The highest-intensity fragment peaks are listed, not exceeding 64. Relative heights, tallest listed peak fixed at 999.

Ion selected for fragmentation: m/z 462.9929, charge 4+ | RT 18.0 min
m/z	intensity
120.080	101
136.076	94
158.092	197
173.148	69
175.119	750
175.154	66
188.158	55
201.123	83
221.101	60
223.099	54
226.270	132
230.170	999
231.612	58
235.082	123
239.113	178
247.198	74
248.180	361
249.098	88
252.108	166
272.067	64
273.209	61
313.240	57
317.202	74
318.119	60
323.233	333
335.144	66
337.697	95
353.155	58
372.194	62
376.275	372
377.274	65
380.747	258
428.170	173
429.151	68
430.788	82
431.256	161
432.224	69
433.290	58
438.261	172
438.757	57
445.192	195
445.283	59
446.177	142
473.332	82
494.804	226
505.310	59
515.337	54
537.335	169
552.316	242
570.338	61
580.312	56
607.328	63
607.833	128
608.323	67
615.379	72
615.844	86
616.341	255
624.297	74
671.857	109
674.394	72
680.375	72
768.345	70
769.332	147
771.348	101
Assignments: y1 +R = 175.119, y3 2+ +LK(+229.16) = 323.233, y4 2+ +D = 380.747, y5 2+ +D = 438.261, y6 2+ +I = 494.804, y7 2+ +D = 552.316, y8 2+ +Q = 616.341, y9 2+ +Q = 680.375, b2 +NH = 252.108, b3 +T = 353.155, y1-NH3 = 158.092, y8-NH3 2+ = 607.833, y9-NH3 2+ = 671.857, b2-NH3 = 235.082, b3-H2O = 335.144, intact tag = 230.170
Assignment: NHTHQQDIDDLK(+229.16)R
P(correct): 99%
Modified residues: a TMT 6/10/11-plex tag on K12 | Calculated monoisotopic mass: 1847.9441 Da | Mass error: -0.9 ppm | Intensity explained: 47% | Bonds covered: 10 of 12 | Taxon: Homo sapiens | Residues the ladder does not order: N1-H2, L11-K12

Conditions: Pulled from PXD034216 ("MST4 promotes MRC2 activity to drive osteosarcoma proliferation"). The sample was obtained from Homo sapiens. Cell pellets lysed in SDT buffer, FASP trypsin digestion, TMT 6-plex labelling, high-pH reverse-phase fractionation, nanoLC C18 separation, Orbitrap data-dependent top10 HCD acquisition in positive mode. Sample details: strain: SaOS-2; material: osteosarcoma cells; tmt mix: MST4 overexpression and empty vector control, three replicates each. The proteins had been digested by trypsin. Acquisition: HCD on Orbitrap Fusion.